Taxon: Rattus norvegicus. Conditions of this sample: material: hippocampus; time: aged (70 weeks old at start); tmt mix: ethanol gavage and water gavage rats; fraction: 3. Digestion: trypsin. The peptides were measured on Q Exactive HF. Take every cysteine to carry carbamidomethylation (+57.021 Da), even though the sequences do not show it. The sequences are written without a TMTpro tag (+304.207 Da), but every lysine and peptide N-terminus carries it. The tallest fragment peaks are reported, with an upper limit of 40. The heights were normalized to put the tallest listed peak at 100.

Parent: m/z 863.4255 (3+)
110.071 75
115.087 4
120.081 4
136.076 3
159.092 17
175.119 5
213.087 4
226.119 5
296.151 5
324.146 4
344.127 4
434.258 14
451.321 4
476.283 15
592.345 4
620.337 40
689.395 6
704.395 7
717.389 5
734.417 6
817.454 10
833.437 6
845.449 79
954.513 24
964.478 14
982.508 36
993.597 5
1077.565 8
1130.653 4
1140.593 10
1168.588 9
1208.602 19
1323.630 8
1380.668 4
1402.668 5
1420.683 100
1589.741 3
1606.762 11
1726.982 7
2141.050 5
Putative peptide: EWPQHWPDMLMELDTLSR
Certainty: high, 99%
Mods: only the fixed ones | Molecular formula: C110[13C]7H175N27[15N]2O33S2 | Monoisotopic mass: 2587.2524 Da | Mass error: +0.9 ppm | Backbone bonds with an ion: 14 of 17 | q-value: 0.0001 | Neutral mass: 2587.255 Da | Residues whose order the peaks leave open: L13-D14, T15-S17
Interpreted peaks: imm(H) (110.07); imm(W) (159.09); y1 (175.12); internal-PD (213.09); internal-PQ (226.12); internal-HW-CO (296.15); internal-HW (324.15); internal-PDM (344.13); b1 (434.26); y4 (476.28); a2 (592.35); b2 (620.34); a3 (689.40); y6 (704.40); b3 (717.39); a4 (817.45); y7 (833.44); b4 (845.45); a5 (954.51); y8 (964.48); b5 (982.51); y9 (1077.57); a6 (1140.59); b6 (1168.59); y10 (1208.60); y11 (1323.63); b8 (1380.67); y12-H2O (1402.67); y12 (1420.68); y13-NH3 (1589.74); y13 (1606.76)